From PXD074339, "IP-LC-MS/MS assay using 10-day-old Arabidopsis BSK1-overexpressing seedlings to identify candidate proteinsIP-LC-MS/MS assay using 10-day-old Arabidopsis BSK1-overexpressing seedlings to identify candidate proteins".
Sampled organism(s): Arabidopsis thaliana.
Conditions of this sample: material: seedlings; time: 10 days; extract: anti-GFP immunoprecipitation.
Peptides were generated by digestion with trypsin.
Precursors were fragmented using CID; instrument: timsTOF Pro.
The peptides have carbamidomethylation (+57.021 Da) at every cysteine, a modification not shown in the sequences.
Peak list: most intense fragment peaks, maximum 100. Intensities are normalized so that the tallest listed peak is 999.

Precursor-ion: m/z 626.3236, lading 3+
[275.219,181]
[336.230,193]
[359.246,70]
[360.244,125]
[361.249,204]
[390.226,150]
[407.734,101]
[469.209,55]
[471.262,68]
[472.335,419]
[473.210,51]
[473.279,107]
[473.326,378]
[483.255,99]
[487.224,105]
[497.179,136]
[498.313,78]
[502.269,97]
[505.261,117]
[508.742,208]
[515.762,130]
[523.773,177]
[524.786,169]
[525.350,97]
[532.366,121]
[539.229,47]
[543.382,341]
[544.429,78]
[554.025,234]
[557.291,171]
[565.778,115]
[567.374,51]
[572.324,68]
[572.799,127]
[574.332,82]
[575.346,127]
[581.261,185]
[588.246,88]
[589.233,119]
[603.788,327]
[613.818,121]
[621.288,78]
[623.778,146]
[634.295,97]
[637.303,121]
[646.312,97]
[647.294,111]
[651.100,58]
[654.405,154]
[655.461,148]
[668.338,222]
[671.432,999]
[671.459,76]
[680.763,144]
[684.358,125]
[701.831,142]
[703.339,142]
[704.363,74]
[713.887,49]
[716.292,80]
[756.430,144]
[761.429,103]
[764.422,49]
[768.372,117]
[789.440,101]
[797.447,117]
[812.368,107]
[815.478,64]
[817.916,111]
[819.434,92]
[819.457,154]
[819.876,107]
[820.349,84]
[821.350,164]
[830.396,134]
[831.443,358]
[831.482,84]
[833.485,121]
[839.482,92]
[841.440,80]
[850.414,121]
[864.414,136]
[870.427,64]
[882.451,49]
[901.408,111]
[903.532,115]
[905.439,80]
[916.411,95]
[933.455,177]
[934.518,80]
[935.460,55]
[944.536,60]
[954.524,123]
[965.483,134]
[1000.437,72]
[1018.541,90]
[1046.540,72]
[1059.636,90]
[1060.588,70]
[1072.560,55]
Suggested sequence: INKDEFADLCQAIALR (confidence 90%)
PTMs: only the fixed ones; Chemical formula: C81H133N23O26S; Calculated mass: 1875.9513 Da; Precursor mass error: -1.2 ppm; Share of listed intensity explained: 26%; Cleavages seen: 7 of 15; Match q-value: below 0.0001; Observed mass: 1875.949 Da; Order not shown by the fragments: N2-D4, E5-D8, Q11-A12, A14-R16
Fragment assignments: [(671.432, "y6"), (472.335, "y4"), (831.443, "y7"), (603.788, "b10++"), (523.773, "b9++"), (933.455, "b8"), (557.291, "y10-NH3++"), (654.405, "y6-NH3"), (703.339, "b12++"), (916.411, "b8-NH3"), (1018.541, "a9"), (1046.540, "b9"), (359.246, "y3"), (471.262, "b4"), (944.536, "y8"), (882.451, "y15++")]